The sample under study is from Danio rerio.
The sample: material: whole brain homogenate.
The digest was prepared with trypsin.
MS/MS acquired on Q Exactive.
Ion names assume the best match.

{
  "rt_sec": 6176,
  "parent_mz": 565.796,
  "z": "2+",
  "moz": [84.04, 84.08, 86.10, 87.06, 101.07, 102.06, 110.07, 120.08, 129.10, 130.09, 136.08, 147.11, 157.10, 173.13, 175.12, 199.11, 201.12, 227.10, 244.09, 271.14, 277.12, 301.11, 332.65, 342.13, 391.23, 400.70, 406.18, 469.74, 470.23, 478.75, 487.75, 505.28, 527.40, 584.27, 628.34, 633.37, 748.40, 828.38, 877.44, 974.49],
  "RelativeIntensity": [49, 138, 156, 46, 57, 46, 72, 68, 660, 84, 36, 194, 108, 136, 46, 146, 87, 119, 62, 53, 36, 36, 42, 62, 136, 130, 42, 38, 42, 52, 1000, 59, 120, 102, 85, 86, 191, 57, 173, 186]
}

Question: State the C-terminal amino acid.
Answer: K (lysine).

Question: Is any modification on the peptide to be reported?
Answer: No reportable modification.

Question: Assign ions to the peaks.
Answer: y1 +K at 147.11; y3 +PF at 391.23; y4 +N at 505.28; y5 +K at 633.37; y6 +D at 748.40; y7 +E at 877.44; y8 +P at 974.49; y8^2 at 487.75; b2 +GV at 157.10; y1-NH3 at 130.09; y8-H2O^2 at 478.75; a2 at 129.10; int(PE-CO) at 199.11; int(PE) at 227.10; int(PED) at 342.13; int(PEDKN) at 584.27; imm. E-H2O at 84.04; imm. K-NH3 at 84.08; imm. N at 87.06; imm. E at 102.06; imm. F at 120.08

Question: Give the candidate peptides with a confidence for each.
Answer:
1. GVPEDKNPFK 0.99